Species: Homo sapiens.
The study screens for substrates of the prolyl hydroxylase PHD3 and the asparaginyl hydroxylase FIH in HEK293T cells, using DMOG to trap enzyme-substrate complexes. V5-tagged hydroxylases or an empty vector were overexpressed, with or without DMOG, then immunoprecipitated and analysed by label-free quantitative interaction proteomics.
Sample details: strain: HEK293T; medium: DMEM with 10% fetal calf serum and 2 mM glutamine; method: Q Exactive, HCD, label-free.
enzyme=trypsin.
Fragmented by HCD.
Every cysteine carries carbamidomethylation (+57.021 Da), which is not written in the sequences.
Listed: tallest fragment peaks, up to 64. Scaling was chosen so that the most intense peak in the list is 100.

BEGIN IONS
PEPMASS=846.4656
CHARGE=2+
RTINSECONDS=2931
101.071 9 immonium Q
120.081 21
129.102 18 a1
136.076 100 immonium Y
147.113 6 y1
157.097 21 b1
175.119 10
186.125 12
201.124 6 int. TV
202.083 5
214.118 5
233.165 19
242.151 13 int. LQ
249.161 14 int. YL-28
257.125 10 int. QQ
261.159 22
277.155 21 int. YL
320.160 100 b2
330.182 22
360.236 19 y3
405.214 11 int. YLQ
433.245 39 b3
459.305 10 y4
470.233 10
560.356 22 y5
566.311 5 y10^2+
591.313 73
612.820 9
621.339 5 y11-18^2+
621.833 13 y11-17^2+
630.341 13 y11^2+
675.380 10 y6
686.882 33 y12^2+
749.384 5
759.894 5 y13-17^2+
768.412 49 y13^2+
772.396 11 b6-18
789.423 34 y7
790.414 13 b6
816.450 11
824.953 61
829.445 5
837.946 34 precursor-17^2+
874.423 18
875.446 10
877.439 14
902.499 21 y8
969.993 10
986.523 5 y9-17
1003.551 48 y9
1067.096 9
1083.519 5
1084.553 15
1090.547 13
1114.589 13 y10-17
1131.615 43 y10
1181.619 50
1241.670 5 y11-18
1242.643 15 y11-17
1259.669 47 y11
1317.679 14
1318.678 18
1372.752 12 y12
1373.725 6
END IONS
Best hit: [Carbamyl]-LYLQQTLNDTVGRK (probable, 90%)
Mods: carbamylation on the N-terminus
Molecular formula: C73H122N22O24
Precursor mass error: +9.7 ppm
Cleavages seen: 12 of 13
Protein match: Hypoxia-inducible factor 1-alpha inhibitor (HIF1AN, Q9NWT6)
Protein's organism: Homo sapiens
Residues the ladder does not order: G12-R13